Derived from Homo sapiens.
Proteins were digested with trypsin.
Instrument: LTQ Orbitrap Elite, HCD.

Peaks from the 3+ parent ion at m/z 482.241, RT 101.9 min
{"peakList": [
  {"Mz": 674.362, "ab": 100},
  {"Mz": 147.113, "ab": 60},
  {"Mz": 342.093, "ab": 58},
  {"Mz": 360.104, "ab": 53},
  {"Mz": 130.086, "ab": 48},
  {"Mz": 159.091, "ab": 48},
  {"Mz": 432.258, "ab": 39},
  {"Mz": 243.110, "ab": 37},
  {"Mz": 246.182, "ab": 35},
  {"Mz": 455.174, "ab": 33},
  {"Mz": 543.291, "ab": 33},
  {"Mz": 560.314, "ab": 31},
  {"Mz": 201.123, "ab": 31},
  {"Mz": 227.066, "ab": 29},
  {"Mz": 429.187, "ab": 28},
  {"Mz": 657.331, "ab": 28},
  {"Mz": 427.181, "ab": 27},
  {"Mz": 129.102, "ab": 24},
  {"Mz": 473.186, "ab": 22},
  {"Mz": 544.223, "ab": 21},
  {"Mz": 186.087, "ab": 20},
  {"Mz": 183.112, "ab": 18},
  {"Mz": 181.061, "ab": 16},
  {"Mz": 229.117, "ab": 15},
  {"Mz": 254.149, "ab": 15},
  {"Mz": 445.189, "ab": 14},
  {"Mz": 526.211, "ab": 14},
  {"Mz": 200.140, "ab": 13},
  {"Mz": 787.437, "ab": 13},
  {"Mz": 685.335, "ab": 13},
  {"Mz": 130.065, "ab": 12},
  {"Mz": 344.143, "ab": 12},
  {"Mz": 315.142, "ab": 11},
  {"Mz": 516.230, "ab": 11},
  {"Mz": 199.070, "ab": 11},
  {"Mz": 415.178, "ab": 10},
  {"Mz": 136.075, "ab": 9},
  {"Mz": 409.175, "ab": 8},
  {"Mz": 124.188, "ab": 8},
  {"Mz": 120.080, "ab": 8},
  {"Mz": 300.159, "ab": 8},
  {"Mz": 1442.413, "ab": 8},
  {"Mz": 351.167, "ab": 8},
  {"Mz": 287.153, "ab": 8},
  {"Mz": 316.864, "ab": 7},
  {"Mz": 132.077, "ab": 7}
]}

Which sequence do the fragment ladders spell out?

The 3+ precursor at m/z 482.241 corresponds to a neutral mass of 1443.701 Da.

The y ladder begins at 19.018 (water plus a proton) and is read from the C-terminus:
y1 147.113: +128.095 = K
y2 246.182: +99.069 = V
y3 432.258: +186.076 = W
y4 560.314: +128.056 = Q
y5 674.362: +114.048 = N
y6 787.437: +113.075 = L/I
End of the y ladder to MH+: 657.27 = a gap (residues unknown)

b fragments, read from the N-terminus, starting with one proton (1.007):
b? 360.104: +359.097 = a gap (residues unknown)
b? 473.186: +113.082 = L/I
b? 544.223: +71.037 = A

The complement of y 787.437 lies 114.06 from b 544.223: N

That gives <gap 359.097>LANLNQWVK; these steps do not settle the rest. L stands for leucine or isoleucine, which have the same mass.

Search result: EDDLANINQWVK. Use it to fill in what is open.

EDD accounts for the 359.097 gap (calc. 359.096).
Calculated mass 1443.699 Da; observed 1443.701 Da.

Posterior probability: 0.99
Explained peaks: y1 = 147.113 | y2 = 246.182 | y3 = 432.258 | y4 = 560.314 | y5 = 674.362 | y6 = 787.437 | b3 = 360.104 | b4 = 473.186 | b5 = 544.223 | y1-H2O = 129.102 | y1-NH3 = 130.086 | y4-NH3 = 543.291 | y5-NH3 = 657.331 | b2-H2O = 227.066 | b3-H2O = 342.093 | b4-H2O = 455.174 | b5-H2O = 526.211 | a4 = 445.189 | a5 = 516.230 | internal AN = 186.087 | internal DL-CO = 201.123 | internal DL = 229.117 | internal NQ = 243.110 | internal QW = 315.142 | internal DDL = 344.143 | internal DDLA = 415.178 | internal NQW = 429.187 | imm W = 159.091